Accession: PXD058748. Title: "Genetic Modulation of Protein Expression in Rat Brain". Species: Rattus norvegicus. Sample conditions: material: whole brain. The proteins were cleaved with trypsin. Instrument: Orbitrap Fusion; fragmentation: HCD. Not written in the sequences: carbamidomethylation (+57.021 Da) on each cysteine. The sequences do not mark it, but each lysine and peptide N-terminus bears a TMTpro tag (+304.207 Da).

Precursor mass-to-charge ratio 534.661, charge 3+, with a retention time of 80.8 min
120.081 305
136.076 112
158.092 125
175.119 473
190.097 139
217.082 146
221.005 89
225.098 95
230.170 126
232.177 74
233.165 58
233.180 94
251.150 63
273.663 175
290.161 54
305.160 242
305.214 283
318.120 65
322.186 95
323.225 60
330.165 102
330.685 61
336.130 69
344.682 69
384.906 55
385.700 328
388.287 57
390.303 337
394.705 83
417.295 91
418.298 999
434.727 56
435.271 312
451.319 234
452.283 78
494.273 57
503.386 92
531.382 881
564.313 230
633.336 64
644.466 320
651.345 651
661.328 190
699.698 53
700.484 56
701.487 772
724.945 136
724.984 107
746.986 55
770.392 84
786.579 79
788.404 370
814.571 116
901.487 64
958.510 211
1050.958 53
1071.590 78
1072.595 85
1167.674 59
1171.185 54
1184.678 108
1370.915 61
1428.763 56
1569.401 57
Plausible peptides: {"LLLGLHSELFR": "almost certain, 99%"}
Modified residues: only the fixed ones | Bonds covered: 10 of 10 | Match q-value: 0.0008 | Species: Rattus norvegicus | Measured neutral mass: 1600.961 Da | Order not fixed by the main ion series: none
Labelled peaks: immonium F at 120.081; y1-17 at 158.092; y1 at 175.119; int(SE) at 217.082; int(HS) at 225.098; int(LH) at 251.150; y2-17 at 305.160; cleaved tag at 305.214; y2 at 322.186; int(SEL) at 330.165; y6-18^2 at 385.700; a1 at 390.303; y6^2 at 394.705; b1 at 418.298; y3 at 435.271; a2 at 503.386; b2 at 531.382; y4 at 564.313; y5-18 at 633.336; b3 at 644.466; y5 at 651.345; b4 at 701.487; y6-18 at 770.392; a5 at 786.579; y6 at 788.404; b5 at 814.571; y7 at 901.487; y8 at 958.510; y9 at 1071.590; y9 M+1 at 1072.595; y10 at 1184.678